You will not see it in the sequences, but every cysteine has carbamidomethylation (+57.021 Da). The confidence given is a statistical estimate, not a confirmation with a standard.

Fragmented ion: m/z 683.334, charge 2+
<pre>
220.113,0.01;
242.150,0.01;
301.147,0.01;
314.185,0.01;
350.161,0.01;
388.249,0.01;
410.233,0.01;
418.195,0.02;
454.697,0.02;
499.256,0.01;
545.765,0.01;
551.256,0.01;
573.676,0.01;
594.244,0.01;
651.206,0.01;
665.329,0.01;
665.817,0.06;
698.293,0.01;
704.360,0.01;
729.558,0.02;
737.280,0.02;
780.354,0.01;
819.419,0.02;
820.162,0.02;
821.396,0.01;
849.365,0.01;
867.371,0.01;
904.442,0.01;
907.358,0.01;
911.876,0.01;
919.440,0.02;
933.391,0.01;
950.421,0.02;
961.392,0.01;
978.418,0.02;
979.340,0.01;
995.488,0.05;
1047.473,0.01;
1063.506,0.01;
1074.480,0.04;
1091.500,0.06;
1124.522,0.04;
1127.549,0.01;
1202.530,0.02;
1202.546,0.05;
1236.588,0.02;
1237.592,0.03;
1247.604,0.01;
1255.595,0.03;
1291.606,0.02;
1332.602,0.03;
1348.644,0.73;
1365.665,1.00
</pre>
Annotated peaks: 242.150 (b2), 388.249 (y3), 499.256 (b4), 704.360 (y6), 961.392 (b8-NH3), 978.418 (b8), 995.488 (y8), 1124.522 (y9), 1237.592 (y10), 1365.665 (precursor)
Peptide matches:
* QLEQYMGQRGR	high, 90%
Modifications: none; Matched intensity: 44%; Bond coverage: 6 of 10; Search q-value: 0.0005; Protein: Spermatogenesis-associated protein 31C1 (SPATA31C1, P0DKV0); Location: 458-468; Measured neutral mass: 1364.653 Da; Residues the ladder does not order: M6-Q8, R9-R11

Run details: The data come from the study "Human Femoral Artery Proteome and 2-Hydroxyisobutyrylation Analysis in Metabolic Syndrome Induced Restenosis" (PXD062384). The biological source of the sample is Homo sapiens. Proteins were proteolysed with trypsin. The experiment used timsTOF Pro as its mass spectrometer. The software merged each recognised isotope cluster into one peak at charge 1.